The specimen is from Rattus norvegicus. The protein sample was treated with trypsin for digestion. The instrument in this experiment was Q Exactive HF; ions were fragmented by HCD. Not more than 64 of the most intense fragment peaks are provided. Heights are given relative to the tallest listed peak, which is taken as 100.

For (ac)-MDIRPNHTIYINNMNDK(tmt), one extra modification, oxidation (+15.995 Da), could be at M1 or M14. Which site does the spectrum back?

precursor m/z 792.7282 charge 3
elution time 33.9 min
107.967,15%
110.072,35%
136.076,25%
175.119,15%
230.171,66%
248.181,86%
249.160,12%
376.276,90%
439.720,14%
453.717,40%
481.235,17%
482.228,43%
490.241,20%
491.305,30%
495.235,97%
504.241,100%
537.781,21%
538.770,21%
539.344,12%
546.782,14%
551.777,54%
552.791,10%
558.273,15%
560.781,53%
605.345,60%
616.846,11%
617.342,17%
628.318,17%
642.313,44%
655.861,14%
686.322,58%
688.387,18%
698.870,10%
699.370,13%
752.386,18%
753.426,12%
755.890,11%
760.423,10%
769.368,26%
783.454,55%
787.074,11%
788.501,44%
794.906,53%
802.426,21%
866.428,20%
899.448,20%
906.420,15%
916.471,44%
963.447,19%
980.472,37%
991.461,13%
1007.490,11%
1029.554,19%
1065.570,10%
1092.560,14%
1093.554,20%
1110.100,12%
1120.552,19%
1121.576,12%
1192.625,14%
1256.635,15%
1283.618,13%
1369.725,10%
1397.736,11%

The modification lies on M14, hence (ac)-MDIRPNHTIYINNM(ox)NDK(tmt). M14, not M1, is consistent with b8++ at 504.241, b9++ at 560.781 and b10++ at 642.313.

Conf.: almost certain
Peak labels:
m/z 504.241: b8++
m/z 495.235: b8-H2O++
m/z 376.276: y1
m/z 230.171: cleaved tag
m/z 605.345: y3
m/z 551.777: b9-H2O++
m/z 560.781: b9++
m/z 916.471: y6-CH4SO
m/z 642.313: b10++
m/z 482.228: y6-NH3++
m/z 453.717: b7++
m/z 980.472: y6
m/z 110.072: imm. H
m/z 491.305: y2
m/z 769.368: b6
m/z 136.076: imm. Y
m/z 538.770: y7-NH3++
m/z 802.426: y5-CH4SO
m/z 866.428: y5
m/z 1093.554: y7
m/z 1120.552: b9
m/z 1029.554: y7-CH4SO
m/z 963.447: y6-NH3
m/z 688.387: y4-CH4SO
m/z 752.386: y4
m/z 558.273: b4
m/z 906.420: b7
m/z 1256.635: y8
m/z 1192.625: y8-CH4SO
m/z 1092.560: a9
m/z 1283.618: b10
m/z 1007.490: b8
m/z 755.890: b12++
m/z 1369.725: y9